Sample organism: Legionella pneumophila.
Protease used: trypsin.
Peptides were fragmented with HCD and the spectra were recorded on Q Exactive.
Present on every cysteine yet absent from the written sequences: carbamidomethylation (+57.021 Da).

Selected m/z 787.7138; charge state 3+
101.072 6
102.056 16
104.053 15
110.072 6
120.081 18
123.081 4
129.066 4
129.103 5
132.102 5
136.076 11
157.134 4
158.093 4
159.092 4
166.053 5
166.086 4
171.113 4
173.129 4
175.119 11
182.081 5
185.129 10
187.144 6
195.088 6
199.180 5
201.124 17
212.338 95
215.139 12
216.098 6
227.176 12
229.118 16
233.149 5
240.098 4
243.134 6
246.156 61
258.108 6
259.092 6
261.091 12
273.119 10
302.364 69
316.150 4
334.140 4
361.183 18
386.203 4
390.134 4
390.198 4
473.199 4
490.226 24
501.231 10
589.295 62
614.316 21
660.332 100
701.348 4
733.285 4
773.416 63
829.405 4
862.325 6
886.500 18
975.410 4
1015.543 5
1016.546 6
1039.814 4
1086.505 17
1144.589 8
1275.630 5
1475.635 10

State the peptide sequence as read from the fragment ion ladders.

Precursor m/z 787.7138 at 3+ works out to 2360.120 Da neutral mass.

y series, read from the C-terminus, starting from water plus a proton (19.018):
y1 175.119: +156.101 = R
y2 246.156: +71.037 = A
y3 361.183: +115.027 = D
y4 490.226: +129.043 = E
y5 589.295: +99.069 = V
y6 660.332: +71.037 = A
y7 773.416: +113.084 = L/I
y8 886.500: +113.084 = L/I
y9 1015.543: +129.043 = E
y10 1144.589: +129.046 = E
y11 1275.630: +131.041 = M
From the last y ion to the whole peptide (MH+): 1085.50 = a gap of unknown composition

b series, read from the N-terminus, starting from a proton (1.007):
b2 229.118: +228.111 = maybe D + L/I, or E + V, or M + P; order not shown
b3 316.150: +87.032 = S
b5 501.231: +185.081 = maybe A + N, or G + Q; order not shown
b6 614.316: +113.085 = L/I
b7 701.348: +87.032 = S
b8 829.405: +128.057 = Q
b10 1086.505: +257.100 = maybe A + W, or C(+57.02) + P, or E + Q; order not shown
b(n) 1475.635: +389.130 = a gap of unknown composition

So far the sequence reads {228.111}S{185.081}LSQ{257.100}MEELLAVEDAR, with masses in place of the unread parts. L is written for L/I.

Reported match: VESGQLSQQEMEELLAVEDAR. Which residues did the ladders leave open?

Gap 228.111 -> VE (228.111)
Gap 185.081 -> GQ (185.080)
Gap 257.100 -> QE (257.101)
Its calculated mass is 2360.117 Da, and the precursor gives 2360.120.

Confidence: 99%
Peak annotations: 101.072 immonium Q, 102.056 immonium E, 104.053 immonium M, 157.134 LA-CO internal, 158.093 y1-NH3, 171.113 AV internal, 175.119 y1, 185.129 LA internal, 199.180 LL-CO internal, 201.124 a2, 215.139 EL-CO internal, 216.098 SQ internal, 227.176 LL internal, 229.118 b2, 240.098 QE-H2O internal, 243.134 EL internal, 246.156 y2, 258.108 QE internal, 259.092 EE internal, 261.091 EM internal, 273.119 SGQ internal, 316.150 b3, 361.183 y3, 386.203 SGQL internal, 390.134 EME internal, 473.199 y4-NH3, 490.226 y4, 501.231 b5, 589.295 y5, 614.316 b6, 660.332 y6, 701.348 b7, 773.416 y7, 829.405 b8, 886.500 y8, 1015.543 y9, 1016.546 y9 iso1, 1086.505 b10, 1144.589 y10, 1275.630 y11, 1475.635 b13